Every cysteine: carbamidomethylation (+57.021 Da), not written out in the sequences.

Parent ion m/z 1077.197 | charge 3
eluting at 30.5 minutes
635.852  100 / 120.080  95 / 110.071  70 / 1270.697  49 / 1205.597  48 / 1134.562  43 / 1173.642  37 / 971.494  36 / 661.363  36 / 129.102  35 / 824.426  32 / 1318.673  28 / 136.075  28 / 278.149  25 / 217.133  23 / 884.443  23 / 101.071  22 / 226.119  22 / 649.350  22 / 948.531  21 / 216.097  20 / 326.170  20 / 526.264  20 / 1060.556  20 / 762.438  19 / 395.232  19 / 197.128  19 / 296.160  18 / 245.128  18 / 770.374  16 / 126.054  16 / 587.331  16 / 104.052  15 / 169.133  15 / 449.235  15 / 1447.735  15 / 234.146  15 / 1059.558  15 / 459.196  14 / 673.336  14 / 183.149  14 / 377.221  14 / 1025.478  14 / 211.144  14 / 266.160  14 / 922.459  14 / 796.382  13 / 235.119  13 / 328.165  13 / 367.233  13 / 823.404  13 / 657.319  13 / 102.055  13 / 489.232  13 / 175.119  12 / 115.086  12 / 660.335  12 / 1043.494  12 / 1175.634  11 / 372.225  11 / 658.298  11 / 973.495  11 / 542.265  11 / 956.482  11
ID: EGIHAQQKEPMIGVNQELAYFYPELFR, carrying a sodium ion in place of a proton (+21.982 Da) at an undetermined site - 0.40
Measured neutral mass: 3228.569 Da
Interpreted peaks:
- immonium Q, 101.071
- immonium E, 102.055
- immonium M, 104.052
- immonium H, 110.071
- immonium F, 120.080
- immonium Y, 136.075
- y1, 175.119
- b4, 459.196
- b6, 658.298
- y5, 661.363
- y6, 824.426
- y7, 971.494
- b9-H2O, 1025.478
- b9, 1043.494
- y8, 1134.562
- y9, 1205.597
- y10, 1318.673
- y11, 1447.735

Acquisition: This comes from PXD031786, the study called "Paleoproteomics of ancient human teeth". Organism: Homo sapiens. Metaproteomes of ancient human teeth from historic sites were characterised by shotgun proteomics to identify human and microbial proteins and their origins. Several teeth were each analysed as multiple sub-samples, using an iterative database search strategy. Enzyme used for proteolysis: trypsin. Mass spectrometer used: Orbitrap Exploris 480.